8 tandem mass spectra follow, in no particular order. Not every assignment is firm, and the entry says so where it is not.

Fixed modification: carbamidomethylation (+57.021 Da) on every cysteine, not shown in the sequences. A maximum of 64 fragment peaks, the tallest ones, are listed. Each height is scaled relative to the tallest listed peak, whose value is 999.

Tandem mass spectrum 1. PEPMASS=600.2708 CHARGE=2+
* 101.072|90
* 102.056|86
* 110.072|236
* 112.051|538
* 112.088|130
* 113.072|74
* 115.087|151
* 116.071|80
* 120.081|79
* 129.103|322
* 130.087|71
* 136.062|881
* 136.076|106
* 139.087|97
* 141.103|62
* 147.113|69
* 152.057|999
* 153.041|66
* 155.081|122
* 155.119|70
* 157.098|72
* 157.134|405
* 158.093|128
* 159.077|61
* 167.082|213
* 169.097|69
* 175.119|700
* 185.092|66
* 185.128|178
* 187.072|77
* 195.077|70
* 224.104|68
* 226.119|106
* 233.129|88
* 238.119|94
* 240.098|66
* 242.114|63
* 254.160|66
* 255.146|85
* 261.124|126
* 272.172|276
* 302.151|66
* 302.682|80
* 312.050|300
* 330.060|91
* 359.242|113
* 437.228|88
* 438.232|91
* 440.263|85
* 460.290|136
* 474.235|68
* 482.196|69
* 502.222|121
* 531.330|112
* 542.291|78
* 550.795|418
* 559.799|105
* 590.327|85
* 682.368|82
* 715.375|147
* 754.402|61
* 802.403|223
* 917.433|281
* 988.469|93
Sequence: LADSDS(ph)ATAIR
Chance of being right: 80%
Lower-ranked matches: LADS(ph)DSATAIR (15%)
Too few site-determining ions to place the modification firmly.
Protein match: non-specific serine/threonine protein kinase (stk-34, Q7S622); Measured neutral mass: 1198.527 Da
Ions assigned (top candidate): 112.088 [immonium R-NH3], 157.134 [a2], 158.093 [y1-NH3], 175.119 [y1], 185.128 [b2], 359.242 [y3], 460.290 [y4], 502.222 [b5], 531.330 [y5], 715.375 [y7-H3PO4], 802.403 [y8-H3PO4], 917.433 [y9-H3PO4], 988.469 [y10-H3PO4]

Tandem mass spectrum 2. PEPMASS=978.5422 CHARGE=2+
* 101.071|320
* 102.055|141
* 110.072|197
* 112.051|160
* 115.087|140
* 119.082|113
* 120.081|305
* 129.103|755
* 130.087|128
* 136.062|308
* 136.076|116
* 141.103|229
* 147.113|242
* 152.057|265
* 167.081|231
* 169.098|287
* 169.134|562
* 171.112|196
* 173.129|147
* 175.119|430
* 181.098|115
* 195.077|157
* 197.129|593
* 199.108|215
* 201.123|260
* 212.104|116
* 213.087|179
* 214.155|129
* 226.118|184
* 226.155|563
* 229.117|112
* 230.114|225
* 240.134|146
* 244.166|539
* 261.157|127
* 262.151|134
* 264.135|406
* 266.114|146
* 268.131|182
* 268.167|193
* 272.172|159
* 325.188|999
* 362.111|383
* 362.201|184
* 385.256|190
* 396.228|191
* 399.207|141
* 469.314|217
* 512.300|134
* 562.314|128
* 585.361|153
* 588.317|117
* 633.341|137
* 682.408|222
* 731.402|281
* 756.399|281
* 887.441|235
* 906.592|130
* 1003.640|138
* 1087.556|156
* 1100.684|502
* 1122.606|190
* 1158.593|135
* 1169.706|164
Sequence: AVPVQPPS(ph)PPPVQLPKPK
Chance of being right: 99%
Lower-ranked matches: nothing close
Mods: phosphorylation on S8; Molecular formula: C89H147N22O25P; Calculated mass: 1955.0645 Da; Protein match: Histone deacetylation protein Rxt3 (NCU08417, V5INS1); Measured neutral mass: 1955.070 Da; Order not shown by the fragments: A1-V2, V4-Q5, P6-S8, P11-L14, P15-K16
Ions assigned: 101.071 [immonium Q], 129.103 [y1-H2O], 130.087 [y1-NH3], 147.113 [y1], 171.112 [b2], 226.155 [y2-H2O], 244.166 [y2], 268.167 [b3], 469.314 [y4], 585.361 [y11-H3PO4^2+], 682.408 [y13-H3PO4^2+], 731.402 [y13^2+], 906.592 [y8], 1003.640 [y9], 1100.684 [y10], 1169.706 [y11-H3PO4]

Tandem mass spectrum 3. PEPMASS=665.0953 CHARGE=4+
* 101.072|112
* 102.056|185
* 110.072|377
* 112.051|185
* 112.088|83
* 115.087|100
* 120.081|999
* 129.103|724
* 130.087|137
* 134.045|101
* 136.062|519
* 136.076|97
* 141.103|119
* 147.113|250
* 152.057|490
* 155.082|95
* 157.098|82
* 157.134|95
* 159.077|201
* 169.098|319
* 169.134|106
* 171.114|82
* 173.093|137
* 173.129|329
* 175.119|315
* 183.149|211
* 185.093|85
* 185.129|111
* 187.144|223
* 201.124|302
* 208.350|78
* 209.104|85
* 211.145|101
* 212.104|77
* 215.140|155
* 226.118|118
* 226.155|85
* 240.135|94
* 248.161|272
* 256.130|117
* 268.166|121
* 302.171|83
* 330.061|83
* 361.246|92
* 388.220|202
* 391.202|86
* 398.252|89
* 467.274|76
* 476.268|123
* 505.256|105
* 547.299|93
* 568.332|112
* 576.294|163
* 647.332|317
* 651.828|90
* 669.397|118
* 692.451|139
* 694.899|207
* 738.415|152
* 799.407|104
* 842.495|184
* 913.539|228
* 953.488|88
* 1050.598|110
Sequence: RIQS(ph)TSSGATLSPAVAHAGPVIDITK
Chance of being right: 40%
Lower-ranked matches: RIQSTSS(ph)GATLSPAVAHAGPVIDITK (15%); RIQSTS(ph)SGATLSPAVAHAGPVIDITK (15%); RIQST(ph)SSGATLSPAVAHAGPVIDITK (10%)
Too few site-determining ions to place the modification firmly.
Protein match: Phosphoglycerate mutase family domain-containing protein (NCU01845, V5IN65); Measured neutral mass: 2656.352 Da
Ions assigned (top candidate): 101.072 [immonium Q], 110.072 [immonium H], 112.088 [immonium R-NH3], 129.103 [y1-H2O], 130.087 [y1-NH3], 147.113 [y1], 226.118 [AGP internal], 248.161 [y2], 256.130 [SPA internal], 268.166 [PAV internal], 302.171 [TLS internal], 361.246 [y3], 398.252 [b3], 467.274 [b4-H3PO4], 476.268 [y4], 547.299 [PAVAHA internal], 694.899 [y14^2+], 738.415 [y15^2+], 799.407 [b8-H3PO4], 842.495 [y8], 913.539 [y9], 1050.598 [y10]

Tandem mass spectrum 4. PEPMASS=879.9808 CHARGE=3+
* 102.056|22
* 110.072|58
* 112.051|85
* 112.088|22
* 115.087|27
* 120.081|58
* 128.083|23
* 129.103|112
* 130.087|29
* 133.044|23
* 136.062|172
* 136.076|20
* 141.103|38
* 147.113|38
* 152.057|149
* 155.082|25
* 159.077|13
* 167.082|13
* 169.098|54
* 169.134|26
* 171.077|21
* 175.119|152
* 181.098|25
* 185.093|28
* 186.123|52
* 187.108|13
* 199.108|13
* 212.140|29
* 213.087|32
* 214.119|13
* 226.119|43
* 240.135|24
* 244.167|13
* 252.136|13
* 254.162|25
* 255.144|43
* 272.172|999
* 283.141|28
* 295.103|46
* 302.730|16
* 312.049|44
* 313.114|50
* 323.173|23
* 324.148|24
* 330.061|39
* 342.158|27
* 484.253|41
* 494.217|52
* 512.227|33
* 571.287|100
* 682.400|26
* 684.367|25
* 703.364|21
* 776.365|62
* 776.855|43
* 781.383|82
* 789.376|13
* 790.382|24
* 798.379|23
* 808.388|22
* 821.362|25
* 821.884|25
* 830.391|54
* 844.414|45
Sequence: GFHST(ph)PAASGDEDS(ph)DCCLSPDPR
Chance of being right: 40%
Lower-ranked matches: GFHS(ph)TPAASGDEDS(ph)DCCLSPDPR (20%); GFHSTPAAS(ph)GDEDS(ph)DCCLSPDPR (15%); GFHST(ph)PAAS(ph)GDEDSDCCLSPDPR (5%)
Too few site-determining ions to place the modification firmly.
Protein match: Serine/threonine-protein kinase psk1 (stk-11, V5IPI0); Measured neutral mass: 2636.921 Da
Ions assigned (top candidate): 102.056 [immonium E], 110.072 [immonium H], 112.088 [immonium R-NH3], 120.081 [immonium F], 133.044 [immonium C(cam)], 141.103 [PA-CO internal], 159.077 [AS internal], 167.082 [SP-H2O internal], 169.098 [PA internal], 175.119 [y1], 185.093 [SP internal], 213.087 [PD internal], 240.135 [PAA internal], 254.162 [y2-H2O], 255.144 [y2-NH3], 272.172 [y2], 324.148 [b3-H2O], 342.158 [b3], 484.253 [y4], 512.227 [b5-H3PO4], 571.287 [y5], 684.367 [y6], 844.414 [y7]

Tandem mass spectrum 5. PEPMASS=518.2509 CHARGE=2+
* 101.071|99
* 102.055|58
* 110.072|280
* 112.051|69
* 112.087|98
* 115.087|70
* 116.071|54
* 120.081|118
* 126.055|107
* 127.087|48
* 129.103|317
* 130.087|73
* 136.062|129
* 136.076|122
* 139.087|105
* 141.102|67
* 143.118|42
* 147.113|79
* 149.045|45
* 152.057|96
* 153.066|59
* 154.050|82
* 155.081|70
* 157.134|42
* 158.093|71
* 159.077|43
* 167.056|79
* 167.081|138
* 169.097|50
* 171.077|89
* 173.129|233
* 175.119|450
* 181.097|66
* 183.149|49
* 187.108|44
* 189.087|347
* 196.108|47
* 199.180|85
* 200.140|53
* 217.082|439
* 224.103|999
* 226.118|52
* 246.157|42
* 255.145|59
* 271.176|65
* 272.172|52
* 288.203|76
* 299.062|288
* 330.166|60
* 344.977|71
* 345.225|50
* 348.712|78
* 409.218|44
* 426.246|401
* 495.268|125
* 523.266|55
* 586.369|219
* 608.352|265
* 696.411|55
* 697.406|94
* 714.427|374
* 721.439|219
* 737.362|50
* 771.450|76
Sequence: S(ph)PGQGGALLR
Chance of being right: 85%
Lower-ranked matches: SELIS(ph)PGPR (10%)
The fragments do not clearly separate these candidates.
Mods: phosphorylation on S1; Molecular formula: C40H71N14O16P; Calculated mass: 1034.4910 Da; Protein match: Uncharacterized protein (NCU09867, Q7S5Y7); Measured neutral mass: 1034.487 Da; Order not shown by the fragments: S1-P2, G5-L8
Ions assigned (top candidate): 101.071 [immonium Q], 112.087 [immonium R-NH3], 158.093 [y1-NH3], 167.081 [b2-H3PO4], 175.119 [y1], 224.103 [b3-H3PO4], 271.176 [y2-NH3], 288.203 [y2], 426.246 [y9-NH3^2+], 586.369 [y6], 697.406 [y7-NH3], 714.427 [y7], 771.450 [y8]

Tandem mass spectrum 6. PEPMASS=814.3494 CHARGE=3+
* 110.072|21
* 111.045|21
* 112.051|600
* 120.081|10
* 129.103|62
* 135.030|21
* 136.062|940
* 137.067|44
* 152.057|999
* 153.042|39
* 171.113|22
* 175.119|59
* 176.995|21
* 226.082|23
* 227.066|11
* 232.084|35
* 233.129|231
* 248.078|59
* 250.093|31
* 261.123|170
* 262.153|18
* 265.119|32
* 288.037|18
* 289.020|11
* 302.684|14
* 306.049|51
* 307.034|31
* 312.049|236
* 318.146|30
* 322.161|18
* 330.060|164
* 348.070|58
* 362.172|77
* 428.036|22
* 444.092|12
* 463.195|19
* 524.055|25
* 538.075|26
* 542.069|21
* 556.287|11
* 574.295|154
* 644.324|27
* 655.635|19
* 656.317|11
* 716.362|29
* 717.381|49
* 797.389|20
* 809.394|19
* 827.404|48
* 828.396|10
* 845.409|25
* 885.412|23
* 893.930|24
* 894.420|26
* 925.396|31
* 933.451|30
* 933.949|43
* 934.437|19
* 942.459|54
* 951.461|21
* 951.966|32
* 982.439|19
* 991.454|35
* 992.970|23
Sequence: PYTPPSHRS(ph)PASSAPSS(ph)PSQSR
Chance of being right: 25%
Lower-ranked matches: PYTPPSHRSPASS(ph)APSS(ph)PSQSR (20%); PYTPPSHRSPAS(ph)SAPSS(ph)PSQSR (10%); PYTPPS(ph)HRSPASSAPSS(ph)PSQSR (10%)
Too few site-determining ions to place the modification firmly.
Measured neutral mass: 2440.026 Da
Ions assigned (top candidate): 110.072 [immonium H], 175.119 [y1], 233.129 [a2], 261.123 [b2], 262.153 [y2], 322.161 [y6-H3PO4^2+], 362.172 [b3], 463.195 [y8^2+], 556.287 [b5], 574.295 [y5], 827.404 [y8-H3PO4], 925.396 [y8], 991.454 [y19-H3PO4^2+]

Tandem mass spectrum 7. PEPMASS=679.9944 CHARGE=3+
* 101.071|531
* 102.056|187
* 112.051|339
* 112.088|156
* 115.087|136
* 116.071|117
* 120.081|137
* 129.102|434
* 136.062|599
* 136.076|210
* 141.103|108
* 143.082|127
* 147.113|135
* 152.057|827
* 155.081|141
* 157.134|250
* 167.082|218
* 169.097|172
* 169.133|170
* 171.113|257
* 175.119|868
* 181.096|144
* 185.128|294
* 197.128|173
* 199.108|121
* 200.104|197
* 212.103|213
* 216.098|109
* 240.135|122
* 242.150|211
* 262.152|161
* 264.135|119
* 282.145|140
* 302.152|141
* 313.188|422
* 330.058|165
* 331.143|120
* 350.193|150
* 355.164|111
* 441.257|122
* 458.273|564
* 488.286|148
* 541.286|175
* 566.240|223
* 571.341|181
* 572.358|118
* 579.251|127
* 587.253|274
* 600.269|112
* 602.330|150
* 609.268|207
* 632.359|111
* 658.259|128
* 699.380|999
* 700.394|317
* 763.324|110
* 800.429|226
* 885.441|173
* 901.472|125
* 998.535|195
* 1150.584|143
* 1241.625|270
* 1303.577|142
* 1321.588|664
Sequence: IAQMVAASST(ph)PTTPNALER
Chance of being right: 85%
Lower-ranked matches: IAQMVAASS(ph)TPTTPNALER (5%); IAQMVAAS(ph)STPTTPNALER (5%)
Too few site-determining ions to place the modification firmly.
Mods: phosphorylation on T10; Molecular formula: C82H141N24O32PS; Calculated mass: 2036.9602 Da; Protein match: Uncharacterized protein (NCU01908, Q7SH98); Measured neutral mass: 2036.961 Da; Order not shown by the fragments: I1-A2, M4-T10, A16-E18
Ions assigned (top candidate): 101.071 [immonium Q], 102.056 [immonium E], 112.088 [immonium R-NH3], 157.134 [a2], 175.119 [y1], 185.128 [b2], 242.150 [VAA internal], 302.152 [MVA internal], 313.188 [b3], 331.143 [AQM internal], 350.193 [y6^2+], 488.286 [y4], 541.286 [y10-H3PO4^2+], 602.330 [y5], 699.380 [y6], 800.429 [y7], 901.472 [y8], 998.535 [y9], 1241.625 [b13-H3PO4], 1321.588 [b13-H2O]

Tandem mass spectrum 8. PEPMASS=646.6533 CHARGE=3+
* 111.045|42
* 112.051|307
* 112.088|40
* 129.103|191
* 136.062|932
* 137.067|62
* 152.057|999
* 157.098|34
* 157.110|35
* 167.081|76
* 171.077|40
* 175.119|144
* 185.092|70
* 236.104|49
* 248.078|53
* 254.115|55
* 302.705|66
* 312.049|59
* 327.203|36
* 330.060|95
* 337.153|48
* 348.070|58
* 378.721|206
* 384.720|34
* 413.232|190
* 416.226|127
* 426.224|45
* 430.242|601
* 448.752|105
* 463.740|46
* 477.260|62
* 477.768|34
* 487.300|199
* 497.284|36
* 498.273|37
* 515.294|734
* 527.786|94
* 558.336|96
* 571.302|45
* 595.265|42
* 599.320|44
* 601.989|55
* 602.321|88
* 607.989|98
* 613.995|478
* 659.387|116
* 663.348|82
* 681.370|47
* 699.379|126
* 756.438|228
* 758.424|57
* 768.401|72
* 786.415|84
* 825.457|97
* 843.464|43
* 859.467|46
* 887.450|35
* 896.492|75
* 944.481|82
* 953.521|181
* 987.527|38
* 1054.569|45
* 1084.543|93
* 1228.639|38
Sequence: RTSAVPSSTGAS(ph)PTKPSAR
Chance of being right: 99%
Lower-ranked matches: nothing close
Mods: phosphorylation on S12; Molecular formula: C76H133N26O31P; Calculated mass: 1936.9368 Da; Protein match: ELK domain-containing protein (NCU04826, Q7S6K9); Measured neutral mass: 1936.938 Da; Order not shown by the fragments: R1-A4, P6-S7, T9-G10, A11-S12, P16-A18
Ions assigned: 112.088 [immonium R-NH3], 157.098 [PS-CO internal], 157.110 [y1-H2O], 167.081 [PS-H2O internal], 175.119 [y1], 185.092 [PS internal], 327.203 [PTK internal], 378.721 [y7^2+], 413.232 [y8-H3PO4^2+], 416.226 [b4], 430.242 [y4], 448.752 [y9-H3PO4^2+], 463.740 [b10-H2O^2+], 477.260 [y10-H3PO4^2+], 487.300 [a5], 497.284 [b5-H2O], 498.273 [b5-NH3], 515.294 [b5], 527.786 [y11-H3PO4^2+], 558.336 [y5], 571.302 [y12-H3PO4^2+], 613.995 [precursor-H3PO4^3+], 659.387 [y6], 663.348 [y14-H3PO4^2+], 681.370 [b7-H2O], 699.379 [b7], 756.438 [y7], 768.401 [b8-H2O], 786.415 [b8], 825.457 [y8-H3PO4], 896.492 [y9-H3PO4], 944.481 [b10], 953.521 [y10-H3PO4], 1054.569 [y11-H3PO4], 1084.543 [b12-H3PO4], 1228.639 [y13-H3PO4]

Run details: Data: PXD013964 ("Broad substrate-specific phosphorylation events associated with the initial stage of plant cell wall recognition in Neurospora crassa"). The sample is from Neurospora crassa. Digestion was done with trypsin. MS instrument: Q Exactive.